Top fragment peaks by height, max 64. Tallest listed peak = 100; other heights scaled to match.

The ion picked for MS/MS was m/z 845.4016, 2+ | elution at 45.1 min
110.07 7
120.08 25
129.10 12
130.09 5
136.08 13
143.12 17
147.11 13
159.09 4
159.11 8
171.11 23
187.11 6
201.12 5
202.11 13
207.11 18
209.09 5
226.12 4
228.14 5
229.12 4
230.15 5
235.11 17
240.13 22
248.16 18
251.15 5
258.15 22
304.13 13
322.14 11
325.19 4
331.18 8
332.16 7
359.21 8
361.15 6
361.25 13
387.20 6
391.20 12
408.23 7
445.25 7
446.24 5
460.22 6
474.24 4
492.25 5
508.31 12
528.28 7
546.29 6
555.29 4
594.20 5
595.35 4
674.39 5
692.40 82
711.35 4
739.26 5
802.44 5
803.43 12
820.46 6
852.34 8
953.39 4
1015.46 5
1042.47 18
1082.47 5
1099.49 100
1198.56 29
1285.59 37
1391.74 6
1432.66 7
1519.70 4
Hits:
1. GLSFSVGC[Cysteinyl]QPSFLTK | probable
Calculated mass: 1688.7902 Da
Precursor error: -0.9 ppm
Backbone bonds with an ion: 13 of 14
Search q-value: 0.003
Neutral mass: 1688.789 Da
Order not fixed by the main ion series: G1-L2
Peak identities:
110.07 7 ?
120.08 25 F immonium
129.10 12 y1-H2O
130.09 5 y1-NH3
136.08 13 ?
143.12 17 a2
147.11 13 y1
159.09 4 ?
159.11 8 internal-SV-CO
171.11 23 b2
187.11 6 internal-SV
201.12 5 internal-LS
202.11 13 ?
207.11 18 internal-SF-CO
209.09 5 ?
226.12 4 internal-QP
228.14 5 ?
229.12 4 ?
230.15 5 a3
235.11 17 internal-SF
240.13 22 b3-H2O
248.16 18 y2
251.15 5 ?
258.15 22 b3
304.13 13 internal-SFS-H2O
322.14 11 internal-SFS
325.19 4 ?
331.18 8 ?
332.16 7 internal-PSF
359.21 8 ?
361.15 6 ?
361.25 13 y3
387.20 6 b4-H2O
391.20 12 internal-FSVG
408.23 7 ?
445.25 7 internal-PSFL
446.24 5 ?
460.22 6 internal-QPSF
474.24 4 b5-H2O
492.25 5 b5
508.31 12 y4
528.28 7 ?
546.29 6 internal-PSFLT
555.29 4 ?
594.20 5 ?
595.35 4 y5
674.39 5 y6-H2O
692.40 82 y6
711.35 4 ?
739.26 5 ?
802.44 5 y7-H2O
803.43 12 y7-NH3
820.46 6 y7
852.34 8 b8-H2O
953.39 4 ?
1015.46 5 ?
1042.47 18 y8
1082.47 5 y9-NH3
1099.49 100 y9
1198.56 29 y10
1285.59 37 y11
1391.74 6 ?
1432.66 7 y12
1519.70 4 y13

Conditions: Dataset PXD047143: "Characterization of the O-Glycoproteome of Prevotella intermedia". Sample from Prevotella intermedia ATCC 25611 = DSM 20706. Sample conditions: strain: ATCC 25611. Digestion of the proteins employed trypsin. Instrument = Orbitrap Fusion Lumos.